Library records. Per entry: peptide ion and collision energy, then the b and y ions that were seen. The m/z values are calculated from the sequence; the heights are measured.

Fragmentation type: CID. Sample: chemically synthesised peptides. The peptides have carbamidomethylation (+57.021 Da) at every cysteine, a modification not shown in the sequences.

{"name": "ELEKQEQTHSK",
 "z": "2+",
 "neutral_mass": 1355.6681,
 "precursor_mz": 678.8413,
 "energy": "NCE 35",
 "MZ": [234.145, 243.134, 365.180, 371.204, 372.177, 429.209, 443.219, 472.251, 493.257, 493.743, 500.271, 557.778, 562.273, 600.310, 605.789, 614.320, 628.330, 729.353, 757.373, 857.411, 885.431, 985.506, 986.479, 1114.549, 1123.538, 1210.570],
 "I": [22, 7, 1, 19, 10, 3, 1, 32, 50, 7, 5, 51, 17, 37, 73, 96, 18, 69, 18, 100, 17, 42, 22, 15, 34, 8],
 "annotation": ["y2", "b2", "y6++", "y3", "b3", "y7++", "b7++", "y4", "y8++", "b8++", "b4", "y9++", "b9++", "y5", "b10++", "y10++", "b5", "y6", "b6", "y7", "b7", "y8", "b8", "y9", "b9", "b10"]}

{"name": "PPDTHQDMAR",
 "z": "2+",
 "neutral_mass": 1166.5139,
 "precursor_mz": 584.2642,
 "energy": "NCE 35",
 "MZ": [175.119, 195.113, 246.156, 310.140, 377.197, 379.174, 396.170, 411.187, 429.698, 461.690, 487.211, 492.223, 497.208, 535.738, 548.246, 620.282, 676.305, 757.341, 791.332, 858.389, 922.372, 973.416, 993.409, 1070.468],
 "I": [3, 4, 3, 9, 55, 8, 4, 6, 27, 5, 23, 14, 4, 100, 7, 19, 4, 14, 44, 18, 1, 16, 12, 15],
 "annotation": ["y1", "b2", "y2", "b3", "y3", "y6++", "b7++", "b4", "y7++", "b8++", "y8++", "y4", "b9++", "y9++", "b5", "y5", "b6", "y6", "b7", "y7", "b8", "y8", "b9", "y9"]}

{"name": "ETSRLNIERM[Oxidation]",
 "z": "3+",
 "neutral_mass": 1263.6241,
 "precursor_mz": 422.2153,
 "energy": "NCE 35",
 "MZ": [166.053, 226.102, 231.098, 282.644, 294.161, 322.154, 339.666, 396.208, 407.725, 451.197, 472.246, 474.231, 474.258, 517.774, 564.281, 568.298, 587.315, 678.324, 701.358, 791.408],
 "I": [3, 4, 1, 24, 1, 52, 9, 10, 1, 100, 1, 4, 4, 10, 50, 1, 1, 10, 1, 1],
 "annotation": ["y1", "y3++", "b2", "y4++", "b5++", "y2", "y5++", "y6++", "b7++", "y3", "b8++", "b4", "y7++", "y8++", "y4", "y9++", "b5", "y5", "b6", "y6"]}

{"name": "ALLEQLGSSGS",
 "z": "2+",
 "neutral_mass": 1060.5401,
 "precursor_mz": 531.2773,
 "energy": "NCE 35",
 "MZ": [163.071, 185.128, 250.103, 298.213, 337.135, 394.157, 427.255, 507.241, 555.314, 635.299, 668.398, 725.419, 764.342, 812.451, 877.426, 899.483, 956.505, 990.510],
 "I": [1, 4, 8, 12, 13, 74, 34, 55, 41, 33, 100, 18, 22, 27, 8, 8, 6, 1],
 "annotation": ["y2", "b2", "y3", "b3", "y4", "y5", "b4", "y6", "b5", "y7", "b6", "b7", "y8", "b8", "y9", "b9", "b10", "y10"]}